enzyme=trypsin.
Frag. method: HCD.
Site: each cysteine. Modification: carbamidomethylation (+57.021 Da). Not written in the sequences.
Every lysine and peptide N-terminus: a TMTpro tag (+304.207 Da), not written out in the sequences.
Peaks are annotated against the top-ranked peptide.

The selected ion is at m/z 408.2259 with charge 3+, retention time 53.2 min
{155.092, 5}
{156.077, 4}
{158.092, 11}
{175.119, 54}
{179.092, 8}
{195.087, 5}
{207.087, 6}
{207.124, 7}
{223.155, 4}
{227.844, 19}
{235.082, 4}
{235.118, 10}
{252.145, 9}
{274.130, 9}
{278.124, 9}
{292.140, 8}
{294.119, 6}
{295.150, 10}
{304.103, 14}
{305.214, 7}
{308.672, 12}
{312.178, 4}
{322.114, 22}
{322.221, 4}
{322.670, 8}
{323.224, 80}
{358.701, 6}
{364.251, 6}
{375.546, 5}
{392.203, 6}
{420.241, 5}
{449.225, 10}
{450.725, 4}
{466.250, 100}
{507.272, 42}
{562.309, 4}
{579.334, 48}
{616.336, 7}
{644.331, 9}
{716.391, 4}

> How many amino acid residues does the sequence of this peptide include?
Peptide length = 8 residues.

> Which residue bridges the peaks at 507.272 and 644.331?
A difference of 137.059 is observed; it matches histidine (H), residue mass 137.059.

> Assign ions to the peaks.
- 175.119: y1
- 312.178: y2
- 466.250: y4
- 579.334: y5
- 716.391: y6
- 358.701: y6++
- 420.241: b1
- 507.272: b2
- 644.331: b3
- 322.670: b3++
- 158.092: y1-NH3
- 295.150: y2-NH3
- 392.203: y3-NH3
- 449.225: y4-NH3
- 562.309: y5-NH3
- 616.336: a3
- 207.124: PH-CO internal
- 235.118: PH internal
- 292.140: GPH internal
- 305.214: cleaved tag

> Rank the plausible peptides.
DSHLGPHR (99%)

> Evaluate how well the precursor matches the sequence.
A theoretical m/z of 408.2252 puts the error at +1.6 ppm.

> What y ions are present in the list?
y1, y2, y4, y5 and y6.

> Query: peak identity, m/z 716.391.
That's y6 at m/z 716.391, in other words the last 6 residues (HLGPHR), charge 1+.